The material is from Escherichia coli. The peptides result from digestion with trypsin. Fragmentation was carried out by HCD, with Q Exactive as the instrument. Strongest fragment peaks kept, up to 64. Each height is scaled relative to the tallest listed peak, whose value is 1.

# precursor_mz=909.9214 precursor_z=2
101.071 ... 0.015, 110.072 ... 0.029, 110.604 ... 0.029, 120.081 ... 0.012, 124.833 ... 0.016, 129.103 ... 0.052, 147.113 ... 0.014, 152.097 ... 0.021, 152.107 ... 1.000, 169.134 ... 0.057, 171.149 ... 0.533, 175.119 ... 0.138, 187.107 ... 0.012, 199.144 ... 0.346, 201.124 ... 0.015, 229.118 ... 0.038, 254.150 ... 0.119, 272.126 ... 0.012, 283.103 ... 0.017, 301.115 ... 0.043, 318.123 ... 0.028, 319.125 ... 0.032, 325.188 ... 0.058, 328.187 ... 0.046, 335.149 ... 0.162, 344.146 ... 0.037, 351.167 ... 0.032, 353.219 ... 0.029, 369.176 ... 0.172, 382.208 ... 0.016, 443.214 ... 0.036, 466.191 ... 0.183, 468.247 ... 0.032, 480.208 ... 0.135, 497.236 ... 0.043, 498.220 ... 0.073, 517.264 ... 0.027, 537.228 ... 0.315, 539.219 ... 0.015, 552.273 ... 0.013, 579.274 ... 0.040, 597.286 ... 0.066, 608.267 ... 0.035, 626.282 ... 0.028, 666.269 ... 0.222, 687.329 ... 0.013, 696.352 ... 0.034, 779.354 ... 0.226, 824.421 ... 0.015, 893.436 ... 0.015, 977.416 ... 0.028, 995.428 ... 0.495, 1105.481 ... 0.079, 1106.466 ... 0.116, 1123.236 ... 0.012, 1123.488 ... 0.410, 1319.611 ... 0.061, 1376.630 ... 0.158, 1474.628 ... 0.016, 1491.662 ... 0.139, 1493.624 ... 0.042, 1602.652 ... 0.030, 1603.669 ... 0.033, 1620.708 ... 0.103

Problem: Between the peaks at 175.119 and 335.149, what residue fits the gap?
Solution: They sit 160.030 apart, and that matches cysteine (C) with carbamidomethylation (residue mass 160.031).

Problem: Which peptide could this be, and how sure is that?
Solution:
1) VVEDGK[+68.0262]QSELEAMC[+57.0215]R | 99%

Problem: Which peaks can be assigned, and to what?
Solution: imm Q 101.071, a2 171.149, y1 175.119, b2 199.144, VE-CO internal 201.124, VE internal 229.118, GK[+68.0262] internal 254.150, y2-NH3 318.123, K[+68.0262]Q internal 325.188, b3 328.187, y2 335.149, VED internal 344.146, DGK[+68.0262] internal 369.176, GK[+68.0262]Q internal 382.208, b4 443.214, y3 466.191, DGK[+68.0262]Q internal 497.236, y8++ 498.220, y4 537.228, y5 666.269, b6 696.352, y6 779.354, b7 824.421, b8-H2O 893.436, y8-H2O 977.416, y8 995.428, y9-H2O 1105.481, y9-NH3 1106.466, y9 1123.488, y10 1319.611, y11 1376.630, y12-NH3 1474.628, y12 1491.662, y13-NH3 1603.669, y13 1620.708

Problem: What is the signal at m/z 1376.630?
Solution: At m/z 1376.630: y11, corresponding to the last 11 residues (GKQSELEAMCR), charge 1+.

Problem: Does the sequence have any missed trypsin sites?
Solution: Missed sites: 0.

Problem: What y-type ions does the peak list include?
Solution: y1, y2, y3, y4, y5, y6, y8, y9, y10, y11, y12 and y13.

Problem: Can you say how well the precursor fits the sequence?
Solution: The computed m/z is 909.9217; the error is therefore -0.3 ppm.